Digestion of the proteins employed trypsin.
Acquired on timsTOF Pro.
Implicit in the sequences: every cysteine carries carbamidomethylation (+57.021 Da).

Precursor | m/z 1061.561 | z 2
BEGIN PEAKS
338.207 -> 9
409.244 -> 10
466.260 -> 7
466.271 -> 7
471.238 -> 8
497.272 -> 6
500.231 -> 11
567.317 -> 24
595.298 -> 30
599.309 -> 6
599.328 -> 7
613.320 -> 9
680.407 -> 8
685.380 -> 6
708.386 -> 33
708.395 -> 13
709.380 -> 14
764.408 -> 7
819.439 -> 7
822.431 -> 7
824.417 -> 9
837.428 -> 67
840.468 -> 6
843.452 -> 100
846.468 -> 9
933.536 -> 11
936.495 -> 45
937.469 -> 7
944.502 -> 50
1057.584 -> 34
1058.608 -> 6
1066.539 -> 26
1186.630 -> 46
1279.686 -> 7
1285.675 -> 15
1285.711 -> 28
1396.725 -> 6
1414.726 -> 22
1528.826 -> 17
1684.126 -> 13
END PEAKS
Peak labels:
  843.452 y8
  944.502 y9
  1057.584 y10
  1186.630 y11
  1285.711 y12
  1414.726 y13
  764.408 y14++
  338.207 b3
  409.244 b4
  466.271 b5
  595.298 b6
  708.395 b7
  837.428 b8
  936.495 b9
  1279.686 b12
  1396.725 y13-H2O
  819.439 b8-H2O
  497.272 internal PQGTL
Proposed peptide: [Gln->pyro-Glu]-QLLAGELEVELTPQGTLAEK, 0.99
Modified residues: cyclisation to pyroglutamate on the N-terminus
Elemental formula: C94H156N22O33
Monoisotopic mass: 2121.1205 Da